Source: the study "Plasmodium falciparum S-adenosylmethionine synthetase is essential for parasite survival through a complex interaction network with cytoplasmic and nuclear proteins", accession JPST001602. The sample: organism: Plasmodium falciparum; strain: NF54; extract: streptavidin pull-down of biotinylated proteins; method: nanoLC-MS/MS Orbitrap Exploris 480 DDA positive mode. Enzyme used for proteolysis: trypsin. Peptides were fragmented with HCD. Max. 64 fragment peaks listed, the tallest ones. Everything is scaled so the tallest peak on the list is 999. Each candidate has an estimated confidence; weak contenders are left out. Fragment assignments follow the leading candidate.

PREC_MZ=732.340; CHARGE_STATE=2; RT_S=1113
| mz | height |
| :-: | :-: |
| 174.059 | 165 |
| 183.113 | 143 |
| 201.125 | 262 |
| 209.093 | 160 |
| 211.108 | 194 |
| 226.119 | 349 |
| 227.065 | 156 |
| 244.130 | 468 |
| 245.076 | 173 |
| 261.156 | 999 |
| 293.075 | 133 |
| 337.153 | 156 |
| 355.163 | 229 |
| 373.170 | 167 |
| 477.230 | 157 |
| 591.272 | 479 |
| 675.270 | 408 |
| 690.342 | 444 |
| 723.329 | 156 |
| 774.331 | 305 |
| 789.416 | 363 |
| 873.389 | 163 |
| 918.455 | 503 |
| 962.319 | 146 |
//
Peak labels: y2 (261.156); y8 (918.455); y5 (591.272); y2-NH3 (244.130); y6 (690.342); b5 (675.270); y7 (789.416); b6 (774.331); int. ED (245.076); y3-NH3 (373.170); b1 (174.059); b7 (873.389); y4 (477.230); precursor-H2O^2 (723.329); int. ED-H2O (227.065)
Peptide call: [Acetyl]-MEDKEVVNSENK (firm, 99%)
Residues the ladder does not order: E2-K4, S9-E10, N11-K12